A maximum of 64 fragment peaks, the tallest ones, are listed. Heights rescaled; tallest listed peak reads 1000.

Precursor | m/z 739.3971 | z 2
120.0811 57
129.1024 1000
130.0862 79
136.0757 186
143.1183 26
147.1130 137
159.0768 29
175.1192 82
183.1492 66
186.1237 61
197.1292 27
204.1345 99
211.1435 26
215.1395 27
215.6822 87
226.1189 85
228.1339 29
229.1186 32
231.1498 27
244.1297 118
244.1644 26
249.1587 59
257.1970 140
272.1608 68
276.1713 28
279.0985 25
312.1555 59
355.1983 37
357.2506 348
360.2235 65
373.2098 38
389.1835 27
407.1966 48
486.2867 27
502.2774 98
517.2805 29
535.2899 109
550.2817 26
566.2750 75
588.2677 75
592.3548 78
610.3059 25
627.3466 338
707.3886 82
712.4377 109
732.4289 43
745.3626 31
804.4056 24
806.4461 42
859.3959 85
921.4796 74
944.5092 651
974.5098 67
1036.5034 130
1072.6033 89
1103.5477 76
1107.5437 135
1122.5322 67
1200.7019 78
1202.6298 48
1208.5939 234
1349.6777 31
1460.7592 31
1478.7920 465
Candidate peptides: {"KFVEGIEDTVGVGK": "probable"}
Modified residues: none | Calculated monoisotopic mass: 1476.7824 Da | Error: -1.9 ppm | Explained intensity: 26% | Protein: Phospholipase D (LOC100826235, I1HCG5) | Position in protein: 35-48 | Species: Brachypodium distachyon | Order taken from the database: G5-I6, E7-V10, G11-V12
Matched peaks:
129.1024	y1-H2O
147.1130	y1
204.1345	y2
130.0862	y1-NH3
1103.5477	y11
974.5098	y10
360.2235	y4
186.1237	y2-H2O
120.0811	immonium F
1202.6298	y12
1349.6777	y13
276.1713	b2
804.4056	y8

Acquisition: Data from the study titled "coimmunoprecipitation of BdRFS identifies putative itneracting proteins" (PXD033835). The sample comes from Brachypodium distachyon. Experimental condition: material: leaf; health: healthy; extract: co-immunoprecipitation eluate, in-gel trypsin digest. Cleavage enzyme: trypsin. Instrument for these spectra: Q Exactive HF. Where isotope peaks gave a fragment's charge, it was converted to its singly charged m/z.